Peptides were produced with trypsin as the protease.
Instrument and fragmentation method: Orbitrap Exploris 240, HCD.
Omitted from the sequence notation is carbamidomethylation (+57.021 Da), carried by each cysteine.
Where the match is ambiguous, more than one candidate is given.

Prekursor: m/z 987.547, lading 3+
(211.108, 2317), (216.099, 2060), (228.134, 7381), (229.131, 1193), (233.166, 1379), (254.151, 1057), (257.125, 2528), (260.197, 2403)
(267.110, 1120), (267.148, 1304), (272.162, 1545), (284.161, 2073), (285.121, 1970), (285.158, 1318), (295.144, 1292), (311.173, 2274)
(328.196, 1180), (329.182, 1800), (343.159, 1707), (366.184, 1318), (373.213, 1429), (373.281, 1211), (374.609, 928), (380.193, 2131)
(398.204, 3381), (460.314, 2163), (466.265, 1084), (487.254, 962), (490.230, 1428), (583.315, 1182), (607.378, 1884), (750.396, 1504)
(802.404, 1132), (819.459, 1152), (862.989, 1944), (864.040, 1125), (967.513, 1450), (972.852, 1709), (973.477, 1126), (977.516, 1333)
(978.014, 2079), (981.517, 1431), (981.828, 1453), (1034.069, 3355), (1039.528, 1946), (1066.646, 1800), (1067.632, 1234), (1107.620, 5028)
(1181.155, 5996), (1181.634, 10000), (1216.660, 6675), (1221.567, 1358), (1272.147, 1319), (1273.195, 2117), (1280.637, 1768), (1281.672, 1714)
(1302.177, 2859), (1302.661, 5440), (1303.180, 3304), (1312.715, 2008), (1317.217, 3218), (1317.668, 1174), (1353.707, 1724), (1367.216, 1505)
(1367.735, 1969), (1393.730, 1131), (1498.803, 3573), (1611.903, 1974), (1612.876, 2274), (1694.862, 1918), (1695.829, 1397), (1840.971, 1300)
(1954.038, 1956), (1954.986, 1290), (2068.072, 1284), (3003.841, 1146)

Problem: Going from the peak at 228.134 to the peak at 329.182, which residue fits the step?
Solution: Here the gap is 101.048, a match for threonine (T) with its residue mass of 101.048.

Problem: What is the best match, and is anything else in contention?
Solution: LNTSLAFFLNDLLSVMDRGFVFSLIK
Probability correct: 0.90

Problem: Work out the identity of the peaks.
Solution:
211.108,b2-NH3
216.099,int NT
228.134,b2
254.151,int SLA-H2O
260.197,y2
267.148,int FF-CO
272.162,int SLA
295.144,int FF
311.173,b3-H2O
329.182,b3
343.159,int LND
366.184,int AFF
373.281,y3
398.204,b4-H2O
460.314,y4
490.230,int FLND
583.315,b6-NH3
607.378,y5
862.989,y15++
977.516,y17++
978.014,y17++ 13C
981.517,p-H2O+++
1034.069,y18++
1066.646,y9
1107.620,y19++
1181.155,y20++
1216.660,y21++
1273.195,y22++
1312.715,y11
1367.216,y24++
1498.803,y13
1611.903,y14
1954.038,y17

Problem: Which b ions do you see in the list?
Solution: b2 and b3.

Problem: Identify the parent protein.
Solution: Dedicator of cytokinesis protein 7 (DOCK7, Q96N67), residues 1070 to 1095.

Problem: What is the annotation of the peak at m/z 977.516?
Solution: The peak at m/z 977.516 is assigned to y17++, which represents the last 17 residues (NDLLSVMDRGFVFSLIK), charge 2+.

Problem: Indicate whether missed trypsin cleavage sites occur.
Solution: Missed cleavages: 1; C-terminal to R18.